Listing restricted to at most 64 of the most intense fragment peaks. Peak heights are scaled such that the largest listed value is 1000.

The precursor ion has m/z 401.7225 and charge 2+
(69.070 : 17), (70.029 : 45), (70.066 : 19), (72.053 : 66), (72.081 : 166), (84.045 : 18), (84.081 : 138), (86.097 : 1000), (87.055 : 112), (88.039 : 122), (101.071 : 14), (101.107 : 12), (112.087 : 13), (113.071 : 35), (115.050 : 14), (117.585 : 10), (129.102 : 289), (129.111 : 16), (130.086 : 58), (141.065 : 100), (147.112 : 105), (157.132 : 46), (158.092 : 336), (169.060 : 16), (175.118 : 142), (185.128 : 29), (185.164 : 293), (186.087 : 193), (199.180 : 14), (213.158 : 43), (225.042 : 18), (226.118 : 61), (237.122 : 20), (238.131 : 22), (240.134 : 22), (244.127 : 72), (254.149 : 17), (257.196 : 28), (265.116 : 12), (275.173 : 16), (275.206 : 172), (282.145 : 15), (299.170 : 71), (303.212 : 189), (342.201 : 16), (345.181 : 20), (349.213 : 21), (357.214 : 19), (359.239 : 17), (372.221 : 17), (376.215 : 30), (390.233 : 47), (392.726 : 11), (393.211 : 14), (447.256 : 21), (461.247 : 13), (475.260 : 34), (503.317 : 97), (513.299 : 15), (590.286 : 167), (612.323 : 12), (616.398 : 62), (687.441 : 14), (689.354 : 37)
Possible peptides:
* IVETNAR (moderate)
Observed mass: 801.430 Da
What each peak is: 72.081 = immonium V, 84.045 = immonium E-H2O, 86.097 = immonium L/I, 87.055 = immonium N, 112.087 = immonium R-NH3, 129.111 = immonium R, 158.092 = y1-NH3+, 175.118 = y1+, 185.164 = a2+, 213.158 = b2+, 342.201 = b3+, 345.181 = y6++, 393.211 = precursor-NH3++, 461.247 = y4+, 590.286 = y5+, 689.354 = y6+
Apparently also in the isolation window: NAILDKK, charge 2, m/z 401.24; its peaks: 147.112 = y1+, 186.087 = b2+, 275.206 = y2+, 299.170 = b3+, 390.233 = y3+, 503.317 = y4+, 616.398 = y5+, 687.441 = y6+

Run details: The sample analysed here came from Nitrospira moscoviensis. The sample: run type: fraction series; strain: M-1; genome: NZ_CP011801.1; material: cells; medium: NOB mineral salts medium with nitrite; setting: membrane bioreactor, steady state; extract: soluble protein fraction, high pH reversed-phase fractionated; fraction: high pH fraction 1. Proteins were proteolysed with trypsin. Spectra from Q Exactive.